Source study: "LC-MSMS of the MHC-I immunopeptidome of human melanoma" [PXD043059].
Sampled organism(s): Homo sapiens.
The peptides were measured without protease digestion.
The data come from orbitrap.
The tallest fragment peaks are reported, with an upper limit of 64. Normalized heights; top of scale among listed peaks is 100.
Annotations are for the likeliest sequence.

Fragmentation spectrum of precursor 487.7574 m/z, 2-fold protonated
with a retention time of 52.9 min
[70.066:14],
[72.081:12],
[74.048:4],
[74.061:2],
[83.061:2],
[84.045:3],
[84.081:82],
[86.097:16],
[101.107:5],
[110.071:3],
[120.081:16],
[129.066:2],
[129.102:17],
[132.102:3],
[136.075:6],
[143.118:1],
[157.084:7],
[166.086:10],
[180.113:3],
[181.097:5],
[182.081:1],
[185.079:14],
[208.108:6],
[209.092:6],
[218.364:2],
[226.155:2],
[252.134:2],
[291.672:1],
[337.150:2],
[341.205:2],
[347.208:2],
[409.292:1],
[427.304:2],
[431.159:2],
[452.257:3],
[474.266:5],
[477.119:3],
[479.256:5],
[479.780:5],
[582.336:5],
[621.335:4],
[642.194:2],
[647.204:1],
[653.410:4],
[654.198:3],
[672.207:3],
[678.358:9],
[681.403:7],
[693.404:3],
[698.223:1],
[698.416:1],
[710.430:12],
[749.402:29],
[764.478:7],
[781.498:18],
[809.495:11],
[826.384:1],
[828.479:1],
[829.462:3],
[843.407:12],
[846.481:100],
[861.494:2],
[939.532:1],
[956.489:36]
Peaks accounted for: y1 (132.10) | y4 (474.27) | y5 (621.34) | y6 (678.36) | y7 (749.40) | b8 (843.41) | b2-H2O (208.11) | b2-NH3 (209.09) | b4-NH3 (337.15) | b8-NH3 (826.38) | immonium P (70.07) | immonium E-H2O (84.05) | immonium L/I (86.10) | immonium F (120.08)
Peptide call: QPAGFREGI
Match confidence: 0.99
Modified residues: none; Formula: C43H67N13O13; Precursor error: +2.2 ppm; Explained intensity: 23%; Cleavages seen: 5 of 8; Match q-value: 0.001; From protein: Intermembrane lipid transfer protein VPS13A (VPS13A, Q96RL7)